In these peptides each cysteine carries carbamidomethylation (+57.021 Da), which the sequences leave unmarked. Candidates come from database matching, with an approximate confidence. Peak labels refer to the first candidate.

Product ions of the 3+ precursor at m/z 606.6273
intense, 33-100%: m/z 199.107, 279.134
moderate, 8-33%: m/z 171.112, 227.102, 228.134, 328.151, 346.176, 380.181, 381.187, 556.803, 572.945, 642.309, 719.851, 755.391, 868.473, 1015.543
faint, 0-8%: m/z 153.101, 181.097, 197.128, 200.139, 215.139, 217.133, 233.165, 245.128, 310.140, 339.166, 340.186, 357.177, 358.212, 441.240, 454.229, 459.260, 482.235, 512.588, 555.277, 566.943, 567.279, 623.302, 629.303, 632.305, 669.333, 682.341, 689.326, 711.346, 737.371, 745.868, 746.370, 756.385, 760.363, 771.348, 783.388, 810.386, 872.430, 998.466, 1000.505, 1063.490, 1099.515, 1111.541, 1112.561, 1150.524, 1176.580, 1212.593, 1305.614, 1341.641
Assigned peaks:
y2 +PY: 279.134
y3 +T: 380.181
y5 +DK: 623.302
y6 +H: 760.363
y9 +DQF: 1150.524
y10(2+) +L: 632.305
y11(2+) +N: 689.326
y12(2+) +L: 745.868
y13(2+) +E: 810.386
y14(3+) +P: 572.945
b2 +TP: 199.107
b3 +E: 328.151
b4 +L: 441.240
b5 +N: 555.277
b7 +LD: 783.388
b12(2+): 719.851
b2-18: 181.097
b3-18: 310.140
b12-17(2+): 711.346
a2: 171.112
a7: 755.391
int(LN-28): 200.139
int(PE): 227.102
int(LN): 228.134
int(ELN-18): 339.166
int(PEL): 340.186
int(ELN): 357.177
int(HDK): 381.187
int(PELN): 454.229
int(HDKT): 482.235
int(PELNLD): 682.341
y12(2+) M+1: 746.370
Best hit: TPELNLDQFHDKTPY - 99%
Molecular formula: C82H120N20O27
Monoisotopic mass: 1816.8632 Da
Precursor error: -1.7 ppm
Intensity explained: 65%
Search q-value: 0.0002
Protein: Calnexin (CANX, P27824)
Protein positions: 171-185
Organism: Homo sapiens
Measured neutral mass: 1816.860 Da
Cleavage: one end was not made by the enzyme
Stretches of unproven order: Q8-F9, D11-K12, P14-Y15

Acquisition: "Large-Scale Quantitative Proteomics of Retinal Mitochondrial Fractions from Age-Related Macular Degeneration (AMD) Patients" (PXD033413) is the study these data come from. The sample material stems from Homo sapiens. Label-free quantitative proteomics of organelle (mitochondria)-enriched fractions of retinal pigment epithelium from human donor eyes, comparing donors without AMD (Minnesota Grading System stage 1) with donors with early AMD (stage 2). The aim is to find dysregulation of the RPE mitochondrial proteome during the transition from healthy aging to early AMD. Conditions of this sample: material: retinal pigment epithelium, organelle-enriched fraction; clinical group: early AMD (Minnesota Grading System stage 2). The digesting enzyme was trypsin. Instrument: Orbitrap Fusion Lumos.